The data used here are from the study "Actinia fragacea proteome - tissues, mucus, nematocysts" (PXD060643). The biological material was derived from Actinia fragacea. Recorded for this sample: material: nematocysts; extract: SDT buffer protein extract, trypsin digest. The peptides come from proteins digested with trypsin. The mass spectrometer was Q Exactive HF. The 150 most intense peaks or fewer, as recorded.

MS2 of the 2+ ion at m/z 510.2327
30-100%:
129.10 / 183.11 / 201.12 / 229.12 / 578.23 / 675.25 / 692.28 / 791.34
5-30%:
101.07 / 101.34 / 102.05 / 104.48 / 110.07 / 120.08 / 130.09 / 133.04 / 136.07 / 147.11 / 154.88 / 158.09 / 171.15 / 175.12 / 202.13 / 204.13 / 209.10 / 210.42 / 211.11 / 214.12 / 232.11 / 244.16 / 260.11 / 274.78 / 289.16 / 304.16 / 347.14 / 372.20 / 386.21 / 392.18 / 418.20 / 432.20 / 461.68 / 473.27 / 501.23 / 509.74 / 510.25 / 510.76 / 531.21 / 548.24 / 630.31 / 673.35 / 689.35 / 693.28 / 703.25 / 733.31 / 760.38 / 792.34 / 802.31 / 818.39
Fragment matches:
mz,ion
102.05,a_1
133.04,immonium C(cam)
158.09,y_1-NH3
175.12,y_1
201.12,a_2
202.13,a_2 iso1
211.11,b_2-H2O
214.12,internal VN
229.12,b_2
289.16,y_2
418.20,y_3
578.23,y_4
675.25,y_5-NH3
692.28,y_5
693.28,y_5 iso1
791.34,y_6
792.34,y_6 iso1
Potential peptides: {"EVVNC(cam)ENR": "almost certain, 99%"}
Modified residues: carbamidomethylation on C5
Molecular formula: C39H66N14O16S
Theoretical neutral mass: 1018.4502 Da
Precursor mass error: +0.6 ppm
From protein: Tetratricopeptide repeat protein 28-like (LOC116293248, A0A6P8HJE9)
Residues whose order the peaks leave open: E1-V2